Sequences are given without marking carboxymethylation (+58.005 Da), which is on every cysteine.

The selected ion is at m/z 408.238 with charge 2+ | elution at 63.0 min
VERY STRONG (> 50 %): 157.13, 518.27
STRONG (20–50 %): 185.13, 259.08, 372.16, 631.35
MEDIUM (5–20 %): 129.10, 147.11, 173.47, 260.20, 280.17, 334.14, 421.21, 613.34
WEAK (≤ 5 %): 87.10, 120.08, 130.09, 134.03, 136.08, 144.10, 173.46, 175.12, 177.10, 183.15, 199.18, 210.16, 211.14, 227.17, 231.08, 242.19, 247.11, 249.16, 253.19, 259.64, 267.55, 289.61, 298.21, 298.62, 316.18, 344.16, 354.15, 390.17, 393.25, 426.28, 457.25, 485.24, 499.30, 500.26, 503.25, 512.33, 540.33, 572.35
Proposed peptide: AIIPCIK
Conf.: 45%
Not ruled out: AILPCIK, probability 45%
Fragment assignments for the first candidate:
mz,ion
147.11,y1
260.20,y2
421.21,y3
518.27,y4
259.64,y4²⁺
631.35,y5
316.18,y5²⁺
185.13,b2
298.21,b3
129.10,y1-H2O
130.09,y1-NH3
242.19,y2-H2O
157.13,a2
183.15,int(IP-CO)
199.18,int(II-CO)
211.14,int(IP)
227.17,int(II)
231.08,int(PC-CO)
259.08,int(PC)
372.16,int(IPC)
485.24,int(IIPC)

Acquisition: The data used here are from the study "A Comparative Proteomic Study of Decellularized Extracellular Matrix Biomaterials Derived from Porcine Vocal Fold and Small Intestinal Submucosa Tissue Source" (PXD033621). Source organism: Sus scrofa. Sample details: material: vocal fold; treatment: decellularized. The enzyme used for digestion was trypsin. The experiment used Orbitrap Fusion as its mass spectrometer.